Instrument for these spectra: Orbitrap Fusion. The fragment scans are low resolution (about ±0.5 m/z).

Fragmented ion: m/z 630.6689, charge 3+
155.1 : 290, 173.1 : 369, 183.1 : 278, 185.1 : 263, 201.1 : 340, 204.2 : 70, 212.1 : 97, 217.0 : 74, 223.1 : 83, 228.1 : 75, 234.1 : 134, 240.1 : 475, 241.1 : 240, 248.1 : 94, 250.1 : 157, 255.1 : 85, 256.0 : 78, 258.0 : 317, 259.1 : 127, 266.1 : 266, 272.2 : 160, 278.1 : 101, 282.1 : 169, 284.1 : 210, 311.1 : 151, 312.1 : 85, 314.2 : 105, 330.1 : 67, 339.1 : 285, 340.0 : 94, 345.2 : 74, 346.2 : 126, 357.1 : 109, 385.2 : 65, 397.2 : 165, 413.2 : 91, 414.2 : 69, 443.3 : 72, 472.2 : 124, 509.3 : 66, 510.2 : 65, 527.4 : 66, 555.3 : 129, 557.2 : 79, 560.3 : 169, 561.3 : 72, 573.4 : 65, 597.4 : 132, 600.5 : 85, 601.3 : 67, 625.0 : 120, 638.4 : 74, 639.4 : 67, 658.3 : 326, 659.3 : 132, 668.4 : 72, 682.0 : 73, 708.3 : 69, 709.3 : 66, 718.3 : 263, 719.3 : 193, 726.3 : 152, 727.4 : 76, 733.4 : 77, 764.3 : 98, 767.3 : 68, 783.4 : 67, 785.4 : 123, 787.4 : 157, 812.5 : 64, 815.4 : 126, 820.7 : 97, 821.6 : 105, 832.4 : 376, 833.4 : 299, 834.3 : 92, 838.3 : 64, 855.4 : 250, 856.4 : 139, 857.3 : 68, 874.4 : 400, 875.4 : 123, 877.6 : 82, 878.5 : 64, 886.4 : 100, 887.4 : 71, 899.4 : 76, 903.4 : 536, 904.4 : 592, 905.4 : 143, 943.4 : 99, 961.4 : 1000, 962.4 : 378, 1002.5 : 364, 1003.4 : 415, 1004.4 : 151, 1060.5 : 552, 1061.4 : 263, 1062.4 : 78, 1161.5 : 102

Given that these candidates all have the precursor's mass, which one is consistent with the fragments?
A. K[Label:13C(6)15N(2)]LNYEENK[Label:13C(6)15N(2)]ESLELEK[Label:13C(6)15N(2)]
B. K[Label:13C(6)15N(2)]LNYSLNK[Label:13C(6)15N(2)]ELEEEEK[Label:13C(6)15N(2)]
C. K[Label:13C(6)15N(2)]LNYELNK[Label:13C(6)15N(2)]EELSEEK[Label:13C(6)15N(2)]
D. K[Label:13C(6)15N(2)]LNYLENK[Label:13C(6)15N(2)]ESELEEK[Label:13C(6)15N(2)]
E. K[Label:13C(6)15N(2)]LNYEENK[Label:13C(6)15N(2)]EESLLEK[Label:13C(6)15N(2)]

K[Label:13C(6)15N(2)]LNYEENK[Label:13C(6)15N(2)]EESLLEK[Label:13C(6)15N(2)], candidate E.

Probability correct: 99%
Assignments:
y1 155.1
b2 250.1
y2-H2O 266.1
y2 284.1
b3-H2O or b8+++ 346.2
y3 397.2
b4 527.4
y5 597.4
precursor-H2O+++ 625.0
y6-H2O 708.3
y6 726.3
y6 M+1 727.4
y12++ 764.3
b6-H2O 767.3
b6 785.4
y7 855.4
y7 M+1 856.4
y14++ 877.6
b7 899.4